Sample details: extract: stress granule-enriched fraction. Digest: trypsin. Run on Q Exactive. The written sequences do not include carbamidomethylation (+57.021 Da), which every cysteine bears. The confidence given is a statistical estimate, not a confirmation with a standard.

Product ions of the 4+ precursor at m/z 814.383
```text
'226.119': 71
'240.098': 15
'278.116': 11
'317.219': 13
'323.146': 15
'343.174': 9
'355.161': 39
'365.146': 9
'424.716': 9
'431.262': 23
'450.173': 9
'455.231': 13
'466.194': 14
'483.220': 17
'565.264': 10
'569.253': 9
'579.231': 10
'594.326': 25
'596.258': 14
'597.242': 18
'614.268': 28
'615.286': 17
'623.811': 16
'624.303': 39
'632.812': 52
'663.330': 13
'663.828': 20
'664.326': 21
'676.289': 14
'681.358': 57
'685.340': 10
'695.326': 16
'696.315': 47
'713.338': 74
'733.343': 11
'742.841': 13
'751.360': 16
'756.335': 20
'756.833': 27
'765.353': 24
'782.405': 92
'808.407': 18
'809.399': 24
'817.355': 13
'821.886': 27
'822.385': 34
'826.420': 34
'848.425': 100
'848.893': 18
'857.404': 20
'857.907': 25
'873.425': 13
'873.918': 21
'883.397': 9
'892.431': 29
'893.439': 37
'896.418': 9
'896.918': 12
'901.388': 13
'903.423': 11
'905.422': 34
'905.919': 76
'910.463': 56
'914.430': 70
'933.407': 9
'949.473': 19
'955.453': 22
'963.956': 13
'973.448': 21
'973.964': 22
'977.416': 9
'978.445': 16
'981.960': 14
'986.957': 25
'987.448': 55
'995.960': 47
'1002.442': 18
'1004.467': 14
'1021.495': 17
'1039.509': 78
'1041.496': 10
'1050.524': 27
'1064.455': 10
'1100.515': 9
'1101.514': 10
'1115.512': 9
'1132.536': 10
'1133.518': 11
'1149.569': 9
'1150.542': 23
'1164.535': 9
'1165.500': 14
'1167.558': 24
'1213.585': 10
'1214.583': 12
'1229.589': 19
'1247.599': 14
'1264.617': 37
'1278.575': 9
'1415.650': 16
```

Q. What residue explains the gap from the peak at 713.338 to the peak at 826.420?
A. Observed difference: 113.082. Matching residue: leucine or isoleucine (L/I). Residue mass: 113.084.

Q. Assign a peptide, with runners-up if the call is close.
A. QGHGSFVITSSM[Oxidation]SGHIANYPQEQTSYNVAK
Match probability: 99%

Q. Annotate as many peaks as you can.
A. 782.41 (y7); 1039.51 (y9); 905.92 (b18-NH3^2+); 713.34 (b7); 226.12 (int PQ); 914.43 (b18^2+); 681.36 (y6); 910.46 (y8); 987.45 (b19-NH3^2+); 632.81 (y11^2+); 696.32 (b7-NH3); 995.96 (b19^2+); 624.30 (y11-NH3^2+); 355.16 (int PQE); 1264.62 (y11); 893.44 (y8-NH3); 826.42 (b8); 905.42 (b18-H2O^2+); 822.39 (b16^2+ 13C); 614.27 (b6); 756.83 (b15-NH3^2+); 821.89 (b16^2+); 594.33 (y5); 857.91 (b17^2+ 13C); 986.96 (b19-H2O^2+); 809.40 (b8-NH3); 1167.56 (y10); 431.26 (y4); 1150.54 (y10-NH3); 664.33 (y6-NH3); 857.40 (b17^2+); 756.34 (b15-H2O^2+); 848.89 (b17-NH3^2+); 808.41 (b8-H2O); 597.24 (b6-NH3); 483.22 (int PQEQ); 1021.50 (y9-H2O); 623.81 (y11-H2O^2+); 695.33 (b7-H2O); 323.15 (b3); 466.19 (int TSYN); 1247.60 (y11-NH3); 596.26 (b6-H2O); 317.22 (y3); 455.23 (b9-H2O^2+); 278.12 (int NY); 1132.54 (y21-CH4SO^2+); 685.34 (a7); 450.17 (b5-NH3); 1164.54 (y21^2+); 1278.58 (b24-H2O^2+); 365.15 (int SYN)

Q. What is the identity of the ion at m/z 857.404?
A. The ion at m/z 857.404 is b17^2+, corresponding to the first 17 residues (QGHGSFVITSSMSGHIA), charge 2+.

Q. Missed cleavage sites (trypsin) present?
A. It has none.

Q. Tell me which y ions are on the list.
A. y3, y4, y5, y6, y7, y8, y9, y10, y11 and y21.